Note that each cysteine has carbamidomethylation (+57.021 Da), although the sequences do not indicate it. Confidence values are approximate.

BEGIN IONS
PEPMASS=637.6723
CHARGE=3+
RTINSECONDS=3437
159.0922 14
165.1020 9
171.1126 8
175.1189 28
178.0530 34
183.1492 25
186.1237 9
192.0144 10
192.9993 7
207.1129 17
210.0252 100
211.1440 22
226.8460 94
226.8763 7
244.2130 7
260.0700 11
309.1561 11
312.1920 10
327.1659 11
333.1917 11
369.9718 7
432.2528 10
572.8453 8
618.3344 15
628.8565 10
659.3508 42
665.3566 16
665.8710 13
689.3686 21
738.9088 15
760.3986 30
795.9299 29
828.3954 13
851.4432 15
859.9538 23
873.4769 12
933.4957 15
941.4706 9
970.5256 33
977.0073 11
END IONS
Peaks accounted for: 333.19 y2 +WK | 659.35 y5 +PTQ | 760.40 y6 +T | 873.48 y7 +L | 970.53 y8 +P | 186.12 b2 +GK | 828.40 b8 | 941.47 b9 +L | 309.16 int. PTQ-H2O | 312.19 int. PLT | 327.17 int. PTQ | 159.09 W immonium
Best match: GKYAASSYLPLTPTQWK (0.90)
Chemical formula: C90H135N21O25; Error: +0.7 ppm; Matched intensity: 26%; Bond coverage: 7 of 16; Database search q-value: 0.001; Protein match: Immmunoglobulin lambda light chain variable region (IGL, A0A0A1E487); Location: 195-211; Precursor neutral mass: 1909.995 Da

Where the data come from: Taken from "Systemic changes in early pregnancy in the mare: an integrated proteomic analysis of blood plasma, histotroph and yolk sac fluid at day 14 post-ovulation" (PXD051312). The sample originates from Equus caballus. Sample conditions: health: non-pregnant; time: day 14 post-ovulation. The sample was digested using trypsin. Fragmentation = HCD.